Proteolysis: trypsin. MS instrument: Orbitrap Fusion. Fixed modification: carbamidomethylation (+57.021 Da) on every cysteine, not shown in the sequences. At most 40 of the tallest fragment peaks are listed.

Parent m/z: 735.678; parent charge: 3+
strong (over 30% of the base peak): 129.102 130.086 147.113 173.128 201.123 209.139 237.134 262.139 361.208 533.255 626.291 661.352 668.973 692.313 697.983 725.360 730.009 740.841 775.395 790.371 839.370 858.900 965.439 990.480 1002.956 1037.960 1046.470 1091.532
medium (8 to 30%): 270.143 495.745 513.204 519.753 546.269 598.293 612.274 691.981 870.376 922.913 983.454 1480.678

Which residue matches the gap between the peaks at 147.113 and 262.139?
Gap of 115.026 observed, consistent with residue mass 115.027 for aspartate (D).

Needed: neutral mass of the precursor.
2204.012 Da, where the mass equals 3 times (m/z − 1.00728).

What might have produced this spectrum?
ISSSNHVGNSMTSQNKGDVDK (prob. 99%)

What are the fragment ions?
129.10 → y1-H2O+
130.09 → y1-NH3+
147.11 → y1+
173.13 → a2+
201.12 → b2+
209.14 → internal-HV-CO
237.13 → internal-HV
262.14 → y2+
270.14 → b3-H2O+
361.21 → y3+
495.75 → y9++
533.26 → y5+
546.27 → y10++
598.29 → a6+
626.29 → b6+
661.35 → y6+
668.97 → y19+++
697.98 → y20+++
725.36 → b7+
730.01 → precursor-NH3+++
740.84 → y14++
775.40 → y7+
790.37 → y15++
858.90 → y16++
922.91 → b18++
965.44 → b10-H2O+
983.45 → b10+
990.48 → y9+
1002.96 → y19++
1037.96 → y20-NH3++
1046.47 → y20++
1091.53 → y10+
1480.68 → y14+